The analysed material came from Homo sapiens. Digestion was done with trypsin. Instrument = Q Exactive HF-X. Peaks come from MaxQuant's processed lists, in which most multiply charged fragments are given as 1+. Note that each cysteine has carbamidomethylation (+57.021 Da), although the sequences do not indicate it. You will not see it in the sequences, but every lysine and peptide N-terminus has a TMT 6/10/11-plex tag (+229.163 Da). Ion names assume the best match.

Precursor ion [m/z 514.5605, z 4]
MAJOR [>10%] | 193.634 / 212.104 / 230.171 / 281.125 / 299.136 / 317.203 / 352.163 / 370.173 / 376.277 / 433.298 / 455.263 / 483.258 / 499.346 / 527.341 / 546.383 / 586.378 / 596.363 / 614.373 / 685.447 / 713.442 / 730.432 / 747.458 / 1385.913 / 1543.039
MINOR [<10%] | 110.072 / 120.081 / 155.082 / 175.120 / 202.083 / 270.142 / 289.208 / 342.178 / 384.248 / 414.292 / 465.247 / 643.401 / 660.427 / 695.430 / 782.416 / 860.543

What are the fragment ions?
y1 +K 376.28
y2 +G 433.30
y3 +L 546.38
y4 +N 660.43
y5 +S 747.46
y6 +I 860.54
b1 +S 317.20
b3 +PI 527.34
b4 +S 614.37
b5 +V 713.44
y4-NH3 643.40
y5-NH3 730.43
b4-H2O 596.36
b5-H2O 695.43
a1 289.21
a3 499.35
a4 586.38
a5 685.45
internal PG 155.08
internal SN 202.08
internal PGG 212.10
internal PGGS 299.14
internal PGGSA 370.17
internal PGGSAL 483.26
cleaved tag 230.17

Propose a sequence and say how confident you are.
1. SPISVPGGSALISNLGK (99%)

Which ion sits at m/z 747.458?
m/z 747.458 = y5; the last 5 residues (SNLGK), charge 1+.